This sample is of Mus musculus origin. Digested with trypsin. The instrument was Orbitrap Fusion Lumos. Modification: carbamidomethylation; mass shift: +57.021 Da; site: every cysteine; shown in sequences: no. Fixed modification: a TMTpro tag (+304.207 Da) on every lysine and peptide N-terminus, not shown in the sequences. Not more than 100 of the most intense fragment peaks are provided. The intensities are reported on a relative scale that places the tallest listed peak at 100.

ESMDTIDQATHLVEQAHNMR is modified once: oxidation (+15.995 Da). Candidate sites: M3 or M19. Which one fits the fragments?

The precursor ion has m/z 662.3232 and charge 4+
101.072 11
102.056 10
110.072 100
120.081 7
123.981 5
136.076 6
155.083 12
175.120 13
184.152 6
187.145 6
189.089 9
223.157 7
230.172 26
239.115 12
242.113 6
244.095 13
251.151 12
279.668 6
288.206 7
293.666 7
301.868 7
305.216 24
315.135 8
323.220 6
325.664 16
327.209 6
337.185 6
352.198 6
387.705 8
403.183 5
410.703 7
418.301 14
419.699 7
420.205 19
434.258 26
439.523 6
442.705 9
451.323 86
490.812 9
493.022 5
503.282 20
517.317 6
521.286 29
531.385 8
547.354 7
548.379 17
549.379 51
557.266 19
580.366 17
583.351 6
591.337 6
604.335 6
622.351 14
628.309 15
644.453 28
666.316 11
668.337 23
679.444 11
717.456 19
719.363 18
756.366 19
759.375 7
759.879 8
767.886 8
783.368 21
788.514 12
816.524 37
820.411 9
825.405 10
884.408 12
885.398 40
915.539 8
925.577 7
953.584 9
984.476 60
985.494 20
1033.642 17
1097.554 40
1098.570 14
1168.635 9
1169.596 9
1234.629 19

y7 at 885.398, y8 at 984.476 and y9 at 1097.554 will fit M3 but will not fit M19. The peptide is ESM[Oxidation]DTIDQATHLVEQAHNMR; the site is M3.

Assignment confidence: confident
Peaks accounted for: 110.072 H immonium | 984.476 y8 | 1097.554 y9 | 885.398 y7 | 521.286 b2 | 434.258 b1 | 305.216 cleaved tag | 668.337 b3 | 783.368 b4 | 503.282 b2-H2O | 756.366 y6 | 420.205 y3 | 1234.629 y10 | 557.266 y4 | 719.363 b4-CH4SO | 628.309 y5 | 175.120 y1 | 884.408 b5 | 101.072 Q immonium | 102.056 E immonium | 825.405 y14++ | 820.411 b5-CH4SO | 759.879 y13-NH3++ 13C | 315.135 DQA internal | 767.886 y13++ | 759.375 y13-NH3++ | 604.335 b3-CH4SO | 403.183 y3-NH3